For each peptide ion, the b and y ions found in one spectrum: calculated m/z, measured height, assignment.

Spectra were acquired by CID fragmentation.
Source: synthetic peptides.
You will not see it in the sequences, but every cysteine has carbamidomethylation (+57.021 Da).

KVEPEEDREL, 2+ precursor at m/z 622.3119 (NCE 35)
228.171 [4.00] b2
357.213 [16.00] b3
417.246 [14.00] y3
444.209 [8.00] y7++
492.243 [3.00] b8++
532.273 [14.00] y4
556.765 [6.00] b9++
583.309 [3.00] b5
661.315 [9.00] y5
712.351 [5.00] b6
790.358 [3.00] y6
827.378 [8.00] b7
887.411 [100.00] y7
1016.453 [37.99] y8
1115.521 [25.00] y9

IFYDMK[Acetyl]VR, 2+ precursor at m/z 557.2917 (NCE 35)
175.119 [1.00] y1
261.160 [23.00] b2
274.187 [3.00] y2
424.223 [6.00] b3
427.215 [9.00] y6++
444.293 [9.00] y3
500.750 [9.00] y7++
539.250 [9.00] b4
575.333 [7.00] y4
670.291 [3.00] b5
690.360 [18.99] y5
840.396 [3.00] b6
853.424 [100.00] y6
939.464 [4.00] b7
1000.492 [5.00] y7

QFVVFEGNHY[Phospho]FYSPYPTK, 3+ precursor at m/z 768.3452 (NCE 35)
248.160 [1.00] y2
276.134 [2.00] b2
345.213 [7.00] y3
346.684 [3.00] y6++
375.203 [4.00] b3
428.216 [2.00] y7++
474.271 [2.00] b4
508.277 [3.00] y4
605.329 [13.00] y5
621.340 [5.00] b5
623.265 [2.00] y9++
651.271 [2.00] b10++
691.794 [5.00] y10++
692.361 [17.00] y6
724.805 [6.00] b11++
748.816 [9.00] y11++
750.382 [46.00] b6
777.327 [17.00] y12++
806.337 [2.00] b12++
807.404 [1.00] b7
841.848 [22.00] y13++
849.853 [2.00] b13++
855.425 [9.00] y7
898.379 [2.00] b14++
915.382 [100.00] y14++
921.446 [2.00] b8
964.916 [56.98] y15++
979.911 [1.00] b15++
1002.493 [10.00] y8
1014.451 [46.00] y16++
1078.961 [3.00] b17++
1087.985 [3.00] y17++
1245.523 [3.00] y9

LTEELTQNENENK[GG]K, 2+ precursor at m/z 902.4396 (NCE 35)
344.182 [4.00] b3
389.251 [16.00] y2
473.224 [23.00] b4
495.236 [1.00] y7++
503.294 [27.00] y3
559.265 [2.00] y8++
586.308 [13.00] b5
609.789 [35.01] y9++
632.336 [15.00] y4
666.331 [10.00] y10++
687.356 [15.00] b6
730.852 [31.01] y11++
746.379 [40.99] y5
795.374 [34.01] y12++
815.415 [16.00] b7
829.387 [11.00] b13++
845.898 [62.99] y13++
875.422 [37.01] y6
929.457 [6.00] b8
989.465 [87.99] y7
1058.500 [10.00] b9
1117.523 [43.99] y8
1172.543 [6.00] b10
1218.571 [100.00] y9
1301.586 [15.00] b11
1331.655 [21.00] y10
1415.629 [4.00] b12
1460.698 [6.00] y11
1589.740 [5.00] y12
1657.766 [7.00] b13

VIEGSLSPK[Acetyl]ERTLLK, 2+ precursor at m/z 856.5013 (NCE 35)
260.197 [3.00] y2
342.202 [4.00] b3
373.281 [3.00] y3
399.224 [2.00] b4
474.329 [3.00] y4
486.256 [3.00] b5
513.819 [3.00] y8++
557.335 [7.00] y9++
599.340 [5.00] b6
613.877 [6.00] y10++
619.841 [1.00] b11++
630.430 [20.00] y5
657.393 [7.00] y11++
670.364 [4.00] b12++
686.372 [50.00] b7
726.906 [7.00] b13++
750.425 [48.00] y13++
759.472 [9.00] y6
783.425 [4.00] b8
806.967 [8.00] y14++
929.578 [3.00] y7
953.530 [1.00] b9
1026.631 [100.00] y8
1082.573 [3.00] b10
1113.663 [73.00] y9
1226.747 [16.00] y10
1238.674 [4.00] b11
1313.779 [8.00] y11
1339.722 [4.00] b12
1370.800 [15.00] y12
1452.806 [18.99] b13
1499.843 [12.00] y13
1565.890 [18.01] b14

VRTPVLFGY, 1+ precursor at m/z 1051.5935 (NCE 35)
357.224 [16.00] b3
386.171 [6.00] y3
454.277 [1.00] b4
499.255 [9.00] y4
553.346 [12.00] b5
598.324 [3.00] y5
666.430 [14.00] b6
695.376 [42.99] y6
796.424 [54.00] y7
813.498 [27.00] b7
870.520 [100.00] b8
952.525 [8.00] y8

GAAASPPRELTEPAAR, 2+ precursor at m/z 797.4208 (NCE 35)
354.693 [2.00] b8++
358.172 [2.00] b5
414.246 [68.02] y4
526.280 [2.00] b11++
543.289 [3.00] y5
570.312 [1.00] y10++
618.838 [21.00] y11++
639.328 [1.00] b13++
644.336 [6.00] y6
662.354 [6.00] y12++
674.846 [1.00] b14++
697.873 [3.00] y13++
708.379 [4.00] b8
733.392 [9.00] y14++
757.420 [13.00] y7
768.910 [3.00] y15++
837.421 [8.00] b9
886.463 [9.00] y8
950.505 [3.00] b10
1051.553 [5.00] b11
1180.596 [100.00] b12
1236.670 [2.00] y11
1348.686 [5.00] b14
1419.723 [17.00] b15

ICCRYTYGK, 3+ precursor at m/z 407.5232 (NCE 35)
274.122 [5.00] b2
367.198 [1.00] y3
394.208 [1.00] y6++
474.224 [56.98] y7++
554.239 [100.00] y8++

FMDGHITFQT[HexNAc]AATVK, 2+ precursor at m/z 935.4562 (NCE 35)
347.229 [9.00] y3
418.266 [6.00] y4
489.303 [7.00] y5
588.224 [40.99] b5
691.308 [2.00] b10++
701.308 [100.00] b6
710.378 [6.00] y11++
738.888 [7.00] y12++
762.345 [2.00] b12++
793.430 [7.00] y6
796.402 [8.00] y13++
802.355 [29.00] b7
812.869 [4.00] b13++
861.922 [3.00] y14++
921.489 [15.00] y7
949.424 [18.01] b8
1068.557 [17.00] y8
1077.482 [16.00] b9
1169.605 [73.00] y9
1282.689 [26.00] y10
1419.748 [1.00] y11
1452.646 [1.00] b11
1476.769 [2.00] y12
1523.683 [4.00] b12
1591.796 [1.00] y13
1624.731 [2.00] b13
1723.800 [1.00] b14

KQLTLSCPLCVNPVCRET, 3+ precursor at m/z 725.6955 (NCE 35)
249.108 [1.00] y2
283.124 [1.00] y4++
336.208 [1.00] b6++
370.245 [3.00] b3
381.184 [9.00] y6++
405.209 [11.00] y3
416.223 [1.00] b7++
438.206 [8.00] y7++
464.750 [3.00] b8++
471.293 [5.00] b4
487.740 [5.00] y8++
521.292 [6.00] b9++
565.240 [15.00] y4
567.755 [8.00] y9++
584.377 [16.00] b5
601.307 [18.01] b10++
624.297 [8.00] y10++
650.841 [37.01] b11++
664.308 [13.00] y5
671.409 [21.00] b6
672.824 [28.00] y11++
707.863 [100.00] b12++
752.839 [8.00] y12++
756.389 [7.00] b13++
761.361 [52.00] y6
796.355 [13.00] y13++
805.923 [4.00] b14++
831.439 [20.00] b7
852.897 [7.00] y14++
875.404 [38.99] y7
885.939 [10.00] b15++
903.421 [8.00] y15++
928.492 [8.00] b8
959.963 [3.00] y16++
963.989 [9.00] b16++
974.472 [12.00] y8
1023.992 [5.00] y17++
1028.510 [24.00] b17++
1041.576 [7.00] b9
1134.503 [9.00] y9
1201.607 [5.00] b10
1300.675 [7.00] b11
1344.640 [1.00] y11
1414.718 [4.00] b12

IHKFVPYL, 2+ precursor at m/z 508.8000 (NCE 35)
251.150 [27.00] b2
295.165 [10.00] y2
361.721 [3.00] b6++
379.245 [4.00] b3
392.218 [60.99] y3
443.253 [100.00] b7++
452.258 [83.01] y7++
491.286 [14.00] y4
526.314 [5.00] b4
625.382 [64.99] b5
638.355 [1.00] y5
722.435 [6.00] b6
766.450 [42.99] y6
885.498 [6.00] b7
903.509 [4.00] y7